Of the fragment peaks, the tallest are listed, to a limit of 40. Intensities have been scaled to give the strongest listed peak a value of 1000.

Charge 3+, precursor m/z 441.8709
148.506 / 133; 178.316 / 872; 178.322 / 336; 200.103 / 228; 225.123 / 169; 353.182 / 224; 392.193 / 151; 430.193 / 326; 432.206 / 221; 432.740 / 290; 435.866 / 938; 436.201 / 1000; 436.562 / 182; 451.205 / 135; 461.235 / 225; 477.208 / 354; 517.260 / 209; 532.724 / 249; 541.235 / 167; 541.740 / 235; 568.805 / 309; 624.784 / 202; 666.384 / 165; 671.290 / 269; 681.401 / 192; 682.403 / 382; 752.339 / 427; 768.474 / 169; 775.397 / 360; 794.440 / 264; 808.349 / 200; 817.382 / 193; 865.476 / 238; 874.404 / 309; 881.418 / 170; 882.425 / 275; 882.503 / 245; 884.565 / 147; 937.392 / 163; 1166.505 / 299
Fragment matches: 477.208 (y7(2+)), 541.235 (y8(2+)), 451.205 (z3), 671.290 (z5), 808.349 (z6), 937.392 (z7), 517.260 (c4), 817.382 (c6), 874.404 (c7), 1166.505 (c9), 532.724 (y8-NH3(2+)), 225.123 (b2-H2O), 353.182 (b3-H2O), 435.866 (parent-H2O(3+)), 436.201 (parent-H2O(3+) isotope)
Peptide candidates:
1. ELQEHYGEYR, 99%
Formula: C58H82N16O20
Monoisotopic mass: 1322.5891 Da
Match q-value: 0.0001
Measured neutral mass: 1322.591 Da

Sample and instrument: Sample details: organism: Homo sapiens; method: Orbitrap Fusion Lumos, trypsin digest, EThcD. Digestion: trypsin. How were the ions fragmented? By EThcD.